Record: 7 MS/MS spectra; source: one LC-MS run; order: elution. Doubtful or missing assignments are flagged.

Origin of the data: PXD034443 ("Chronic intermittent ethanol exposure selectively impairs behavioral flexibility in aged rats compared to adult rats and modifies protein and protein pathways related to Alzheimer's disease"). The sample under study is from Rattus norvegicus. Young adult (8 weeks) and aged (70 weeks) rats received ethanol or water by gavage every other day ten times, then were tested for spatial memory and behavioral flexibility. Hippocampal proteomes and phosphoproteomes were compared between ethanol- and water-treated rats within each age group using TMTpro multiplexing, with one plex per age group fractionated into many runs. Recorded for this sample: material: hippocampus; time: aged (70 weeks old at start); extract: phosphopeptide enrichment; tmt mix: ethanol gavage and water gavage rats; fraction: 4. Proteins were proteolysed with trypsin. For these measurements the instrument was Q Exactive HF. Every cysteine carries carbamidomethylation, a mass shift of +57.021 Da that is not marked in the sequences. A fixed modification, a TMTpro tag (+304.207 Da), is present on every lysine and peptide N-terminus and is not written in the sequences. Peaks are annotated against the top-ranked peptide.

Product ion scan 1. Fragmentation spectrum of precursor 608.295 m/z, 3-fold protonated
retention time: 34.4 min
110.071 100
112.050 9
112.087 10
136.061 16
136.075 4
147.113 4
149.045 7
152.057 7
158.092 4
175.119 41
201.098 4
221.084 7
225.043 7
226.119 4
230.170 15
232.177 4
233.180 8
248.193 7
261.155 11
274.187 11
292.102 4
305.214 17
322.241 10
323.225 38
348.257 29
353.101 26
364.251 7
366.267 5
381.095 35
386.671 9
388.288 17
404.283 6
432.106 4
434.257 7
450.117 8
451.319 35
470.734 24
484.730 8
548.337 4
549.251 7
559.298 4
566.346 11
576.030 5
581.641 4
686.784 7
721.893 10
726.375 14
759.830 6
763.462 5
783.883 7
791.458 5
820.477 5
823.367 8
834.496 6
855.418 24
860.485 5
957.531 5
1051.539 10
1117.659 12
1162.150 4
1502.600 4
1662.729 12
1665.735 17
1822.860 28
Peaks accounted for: 451.319 -> y1 +K, 566.346 -> y2 +D, 726.375 -> y3 +C, 855.418 -> y4 +E, 1051.539 -> y6 +PV, 386.671 -> b3^2 +HY(+79.97)S, 484.730 -> b5^2 +PV, 549.251 -> b6^2 +E, 686.784 -> b8^2 +CD, 548.337 -> y2-H2O, 1822.860 -> precursor, 110.071 -> imm. H, 136.075 -> imm. Y, 305.214 -> intact tag
Peptide: HY(+79.97)SPVECDK (probable, 95%)

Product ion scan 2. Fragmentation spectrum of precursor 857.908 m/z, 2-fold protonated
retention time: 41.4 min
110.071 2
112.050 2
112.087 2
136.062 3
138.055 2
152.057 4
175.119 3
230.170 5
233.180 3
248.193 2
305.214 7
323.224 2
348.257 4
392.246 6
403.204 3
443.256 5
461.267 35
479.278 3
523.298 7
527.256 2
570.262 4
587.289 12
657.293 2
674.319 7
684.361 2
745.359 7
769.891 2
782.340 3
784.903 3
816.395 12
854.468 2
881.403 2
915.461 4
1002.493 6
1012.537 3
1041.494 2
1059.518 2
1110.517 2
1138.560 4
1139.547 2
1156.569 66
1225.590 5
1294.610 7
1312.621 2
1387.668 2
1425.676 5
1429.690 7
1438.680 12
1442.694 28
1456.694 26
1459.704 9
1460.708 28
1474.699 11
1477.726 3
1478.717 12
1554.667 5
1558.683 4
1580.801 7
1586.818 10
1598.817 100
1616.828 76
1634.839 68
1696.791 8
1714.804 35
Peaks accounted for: 175.119 -> y1 +R, 403.204 -> y5, 587.289 -> y7 +PS, 674.319 -> y8 +S, 745.359 -> y9 +A, 816.395 -> y10 +A, 915.461 -> y11 +V, 1002.493 -> y12 +S, 1059.518 -> y13 +G, 1156.569 -> y14 +P, 392.246 -> b1 +S, 1041.494 -> b8, 570.262 -> y7-NH3, 657.293 -> y8-NH3, 1138.560 -> y14-H2O, 1139.547 -> y14-NH3, 461.267 -> b2-H3PO4, 782.340 -> b5-H2O, 881.403 -> b6-H2O, 1110.517 -> b9-H2O, 1294.610 -> b11-H2O, 1714.804 -> precursor, 112.087 -> imm. R-NH3, 305.214 -> intact tag
Peptide: SS(+79.97)PGSVAASPSGGGGR (secure, 99%)

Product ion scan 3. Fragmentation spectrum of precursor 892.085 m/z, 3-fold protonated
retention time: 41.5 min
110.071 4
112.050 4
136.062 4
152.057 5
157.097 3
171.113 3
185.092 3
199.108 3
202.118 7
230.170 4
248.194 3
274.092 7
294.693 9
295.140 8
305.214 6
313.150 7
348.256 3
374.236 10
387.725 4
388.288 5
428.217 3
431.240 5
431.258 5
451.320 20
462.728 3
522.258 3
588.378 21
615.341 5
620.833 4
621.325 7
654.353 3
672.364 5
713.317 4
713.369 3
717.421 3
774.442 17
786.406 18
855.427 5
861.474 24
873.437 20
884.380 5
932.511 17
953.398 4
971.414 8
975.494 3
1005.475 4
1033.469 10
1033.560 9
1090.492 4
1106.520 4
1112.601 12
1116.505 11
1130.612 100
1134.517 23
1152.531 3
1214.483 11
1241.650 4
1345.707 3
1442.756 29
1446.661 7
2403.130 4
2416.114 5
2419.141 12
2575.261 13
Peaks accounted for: 451.320 -> y1 +K, 588.378 -> y2 +H, 294.693 -> y2^2, 717.421 -> y3 +E, 774.442 -> y4 +G, 387.725 -> y4^2, 861.474 -> y5 +S, 431.240 -> y5^2, 932.511 -> y6 +A, 1033.560 -> y7 +T, 1130.612 -> y8 +P, 1345.707 -> y10 +SQ, 1442.756 -> y11 +P, 713.317 -> b4, 884.380 -> b6 +GN, 971.414 -> b7 +S, 1112.601 -> y8-H2O, 1241.650 -> y9-NH3, 620.833 -> y9-H2O^2, 621.325 -> y9-NH3^2, 713.369 -> y11-NH3^2, 431.258 -> b2-H3PO4, 615.341 -> b4-H3PO4, 672.364 -> b5-H3PO4, 786.406 -> b6-H3PO4, 873.437 -> b7-H3PO4, 953.398 -> b7-H2O, 1033.469 -> b8-H3PO4, 1134.517 -> b9-H3PO4, 1214.483 -> b9-H2O, 1446.661 -> b12-H3PO4, 157.097 -> internal-PS-CO, 171.113 -> internal-TP-CO, 185.092 -> internal-PS, 199.108 -> internal-TP, 295.140 -> internal-PSQ-H2O, 313.150 -> internal-PSQ, 110.071 -> imm. H, 305.214 -> intact tag
Peptide: S(+79.97)GPSGNSCTPSQPTASGEHK (probable, 85%); or SGPS(+79.97)GNSCTPSQPTASGEHK (outside chance, 10%)
Same sequence; the site is what is uncertain.

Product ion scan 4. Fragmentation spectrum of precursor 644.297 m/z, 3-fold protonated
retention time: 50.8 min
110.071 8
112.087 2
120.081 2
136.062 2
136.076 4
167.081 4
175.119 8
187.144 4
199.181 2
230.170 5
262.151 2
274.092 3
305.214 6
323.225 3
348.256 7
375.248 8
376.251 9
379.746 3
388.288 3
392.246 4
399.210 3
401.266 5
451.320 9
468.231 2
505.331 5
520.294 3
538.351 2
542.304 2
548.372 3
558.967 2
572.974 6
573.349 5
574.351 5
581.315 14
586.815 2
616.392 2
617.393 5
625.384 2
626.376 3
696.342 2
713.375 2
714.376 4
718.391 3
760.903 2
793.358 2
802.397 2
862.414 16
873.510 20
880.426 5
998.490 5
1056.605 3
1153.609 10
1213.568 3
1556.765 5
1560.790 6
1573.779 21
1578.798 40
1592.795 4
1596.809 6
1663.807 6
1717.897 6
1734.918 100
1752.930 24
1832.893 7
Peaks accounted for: 175.119 -> y1 +R, 262.151 -> y2 +S, 399.210 -> y3 +H, 392.246 -> b1 +S, 505.331 -> b2 +I, 379.746 -> b4^2 +PR, 873.510 -> b5 +D, 468.231 -> y4-H3PO4, 581.315 -> y5-H3PO4, 696.342 -> y6-H3PO4, 520.294 -> b7-H3PO4^2, 110.071 -> imm. H, 112.087 -> imm. R-NH3, 305.214 -> intact tag
Peptide: SIPRDPS(+79.97)DLS(+79.97)HSR (secure, 99%)

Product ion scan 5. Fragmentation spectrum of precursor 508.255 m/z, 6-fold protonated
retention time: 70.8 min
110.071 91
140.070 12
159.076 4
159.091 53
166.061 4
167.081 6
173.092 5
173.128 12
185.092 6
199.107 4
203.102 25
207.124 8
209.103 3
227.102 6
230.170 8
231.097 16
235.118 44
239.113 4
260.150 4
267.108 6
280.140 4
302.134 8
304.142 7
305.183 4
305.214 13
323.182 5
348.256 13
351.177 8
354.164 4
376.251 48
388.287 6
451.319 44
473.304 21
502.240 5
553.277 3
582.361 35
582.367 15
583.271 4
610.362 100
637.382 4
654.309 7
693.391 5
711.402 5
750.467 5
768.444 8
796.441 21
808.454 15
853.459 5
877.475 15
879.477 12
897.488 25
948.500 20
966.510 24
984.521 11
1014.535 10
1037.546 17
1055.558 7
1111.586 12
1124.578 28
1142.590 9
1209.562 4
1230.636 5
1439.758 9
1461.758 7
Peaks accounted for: 451.319 -> y1 +K, 582.361 -> y2 +M, 711.402 -> y3 +E, 808.454 -> y4 +P, 1209.562 -> y7 +PHS(+79.97), 376.251 -> b1 +A, 473.304 -> b2 +P, 610.362 -> b3 +H, 796.441 -> b4 +W, 897.488 -> b5 +T, 984.521 -> b6 +S, 1055.558 -> b7 +A, 1142.590 -> b8 +S, 693.391 -> y3-H2O, 877.475 -> y5-H3PO4, 1014.535 -> y6-H3PO4, 1111.586 -> y7-H3PO4, 1461.758 -> y11-H3PO4, 879.477 -> b5-H2O, 966.510 -> b6-H2O, 1037.546 -> b7-H2O, 1124.578 -> b8-H2O, 348.256 -> a1, 582.367 -> a3, 768.444 -> a4, 159.076 -> internal-SA, 199.107 -> internal-PE-CO, 203.102 -> internal-TE-CO, 207.124 -> internal-PH-CO, 209.103 -> internal-AH, 227.102 -> internal-PE, 231.097 -> internal-TE, 235.118 -> internal-PH, 280.140 -> internal-AAH, 302.134 -> internal-TEA, 351.177 -> internal-AAAH, 110.071 -> imm. H, 159.091 -> imm. W, 305.214 -> intact tag
Peptide: APHWTSASLTEAAAHPHS(+79.97)PEMK (secure, 99%)

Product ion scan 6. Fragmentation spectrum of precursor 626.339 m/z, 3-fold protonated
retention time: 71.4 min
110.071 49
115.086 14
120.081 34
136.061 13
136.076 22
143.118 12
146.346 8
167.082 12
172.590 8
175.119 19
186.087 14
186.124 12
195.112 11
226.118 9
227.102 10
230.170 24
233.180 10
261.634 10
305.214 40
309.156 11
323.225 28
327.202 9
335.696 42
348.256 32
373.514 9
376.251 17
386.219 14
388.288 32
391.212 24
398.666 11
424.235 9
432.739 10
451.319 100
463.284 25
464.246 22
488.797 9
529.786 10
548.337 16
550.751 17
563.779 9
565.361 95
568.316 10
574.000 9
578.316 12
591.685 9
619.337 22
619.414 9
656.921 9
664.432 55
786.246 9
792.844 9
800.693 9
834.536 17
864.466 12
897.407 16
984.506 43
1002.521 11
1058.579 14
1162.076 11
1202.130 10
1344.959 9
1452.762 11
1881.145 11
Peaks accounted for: 451.319 -> y1 +K, 565.361 -> y2 +N, 664.432 -> y3 +V, 834.536 -> y5 +GI, 463.284 -> b2 +TG, 548.337 -> y2-NH3, 619.337 -> b4-H3PO4, 897.407 -> b6-H2O, 1002.521 -> b8-H3PO4, 327.202 -> internal-IVN, 305.214 -> intact tag
Peptide: TGSS(+79.97)PTQGIVNK (favoured, 80%); or TGS(+79.97)SPTQGIVNK (outside chance, 15%)
Same sequence; the site is what is uncertain.

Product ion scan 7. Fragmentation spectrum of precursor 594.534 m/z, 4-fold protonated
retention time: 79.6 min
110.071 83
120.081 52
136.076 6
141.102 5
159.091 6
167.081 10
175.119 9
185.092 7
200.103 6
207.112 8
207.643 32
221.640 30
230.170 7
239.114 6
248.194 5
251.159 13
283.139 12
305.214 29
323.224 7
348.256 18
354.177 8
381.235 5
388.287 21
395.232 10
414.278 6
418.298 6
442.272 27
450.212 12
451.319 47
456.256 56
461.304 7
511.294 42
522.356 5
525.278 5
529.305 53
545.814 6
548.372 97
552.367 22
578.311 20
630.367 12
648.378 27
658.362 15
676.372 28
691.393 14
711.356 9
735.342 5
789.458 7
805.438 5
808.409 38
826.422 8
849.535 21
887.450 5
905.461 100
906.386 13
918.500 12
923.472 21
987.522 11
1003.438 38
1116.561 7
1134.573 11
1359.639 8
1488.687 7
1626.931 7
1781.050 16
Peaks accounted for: 175.119 -> y1 +R, 456.256 -> y4 +PPS, 906.386 -> y7 +PWS(+79.97), 1003.438 -> y8 +P, 442.272 -> b1 +H, 221.640 -> b1^2, 529.305 -> b2 +S, 676.372 -> b3 +F, 789.458 -> b4 +L, 395.232 -> b4^2, 918.500 -> b5 +E, 1134.573 -> b7 +SE, 525.278 -> y5-H3PO4, 711.356 -> y6-H3PO4, 808.409 -> y7-H3PO4, 905.461 -> y8-H3PO4, 1359.639 -> y12-H3PO4, 1488.687 -> y13-H3PO4, 511.294 -> b2-H2O, 658.362 -> b3-H2O, 987.522 -> b6-H2O, 1116.561 -> b7-H2O, 414.278 -> a1, 648.378 -> a3, 167.081 -> internal-PS-H2O, 185.092 -> internal-PS, 239.114 -> internal-TH, 110.071 -> imm. H, 120.081 -> imm. F, 159.091 -> imm. W, 305.214 -> intact tag
Peptide: HSFLESETHPPWS(+79.97)PPSR (secure, 99%)